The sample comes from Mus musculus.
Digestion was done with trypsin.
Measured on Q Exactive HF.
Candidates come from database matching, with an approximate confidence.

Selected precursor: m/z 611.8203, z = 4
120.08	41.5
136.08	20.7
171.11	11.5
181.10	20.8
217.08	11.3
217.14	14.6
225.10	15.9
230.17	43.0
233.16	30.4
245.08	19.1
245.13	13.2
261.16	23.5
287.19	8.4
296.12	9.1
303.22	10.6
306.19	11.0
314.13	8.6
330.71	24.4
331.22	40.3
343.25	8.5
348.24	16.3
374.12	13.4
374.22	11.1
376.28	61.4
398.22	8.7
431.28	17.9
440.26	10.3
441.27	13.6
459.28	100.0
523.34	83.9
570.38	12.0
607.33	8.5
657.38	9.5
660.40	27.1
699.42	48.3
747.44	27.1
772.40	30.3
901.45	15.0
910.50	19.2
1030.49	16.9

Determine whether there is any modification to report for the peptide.
The answer is yes: a TMT 6/10/11-plex tag on the N-terminus and a TMT 6/10/11-plex tag on K16.

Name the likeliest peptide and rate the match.
[TMT6plex]-TQPTDEEMLFIYSHFK[TMT6plex] - 99%

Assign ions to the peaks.
120.08 is imm F | 136.08 is imm Y | 217.08 is int. TD | 217.14 is int. ML-CO | 225.10 is int. SH | 230.17 is whole tag | 233.16 is int. LF-CO | 245.08 is int. DE | 245.13 is int. ML | 261.16 is int. LF | 296.12 is int. PTD-H2O | 303.22 is a1 | 314.13 is int. PTD | 330.71 is y3(2+) | 331.22 is b1 | 374.12 is int. DEE | 374.22 is y4(2+) | 376.28 is y1 | 431.28 is a2 | 441.27 is b2-H2O | 459.28 is b2 | 523.34 is y2 | 657.38 is b4 | 660.40 is y3 | 747.44 is y4 | 772.40 is b5 | 901.45 is b6 | 910.50 is y5 | 1030.49 is b7